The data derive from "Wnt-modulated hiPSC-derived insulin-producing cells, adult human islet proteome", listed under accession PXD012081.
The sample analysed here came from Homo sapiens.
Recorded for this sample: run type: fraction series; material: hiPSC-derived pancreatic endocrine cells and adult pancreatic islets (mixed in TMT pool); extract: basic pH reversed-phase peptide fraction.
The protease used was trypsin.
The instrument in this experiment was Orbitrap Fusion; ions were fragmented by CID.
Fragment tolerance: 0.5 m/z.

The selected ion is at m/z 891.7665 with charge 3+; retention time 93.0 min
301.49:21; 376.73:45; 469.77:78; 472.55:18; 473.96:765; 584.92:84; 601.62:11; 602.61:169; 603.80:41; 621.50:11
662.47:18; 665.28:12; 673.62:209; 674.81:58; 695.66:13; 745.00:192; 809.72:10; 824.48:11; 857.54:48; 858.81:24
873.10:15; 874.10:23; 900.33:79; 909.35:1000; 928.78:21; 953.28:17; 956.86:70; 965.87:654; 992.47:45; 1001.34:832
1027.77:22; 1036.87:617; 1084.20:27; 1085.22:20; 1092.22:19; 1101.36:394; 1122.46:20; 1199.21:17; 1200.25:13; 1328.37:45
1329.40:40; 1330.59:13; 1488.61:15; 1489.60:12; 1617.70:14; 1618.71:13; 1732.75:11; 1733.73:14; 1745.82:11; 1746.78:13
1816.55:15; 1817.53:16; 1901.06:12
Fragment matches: y3 602.61 | y4 673.62 | y6 857.54 | y7 928.78 | b1 301.49 | b11^2 745.00 | b13 1745.82 | b14^2 909.35 | b15^2 965.87 | b16^2 1001.34 | b17^2 1036.87 | b18^2 1101.36 | b14-H2O^2 900.33 | b15-H2O^2 956.86 | b17-H2O^2 1027.77 | y3 13C 603.80 | y4 13C 674.81 | b13 13C 1746.78
Likeliest peptide: (+229.16)-APAPEEEMDEC(+57.02)EQALAAEPK(+229.16) (confidence 90%)
Mods: a TMT 6/10/11-plex tag on the N-terminus, carbamidomethylation on C11 and a TMT 6/10/11-plex tag on K20
Elemental formula: C107[13C]8H183N25[15N]2O41S2
Theoretical neutral mass: 2672.2715 Da
Error: +2.3 ppm
Backbone bonds with an ion: 8 of 19
Peptide ends: one end was not made by the enzyme
Order taken from the database: P2-C11, E12-Q13, P19-K20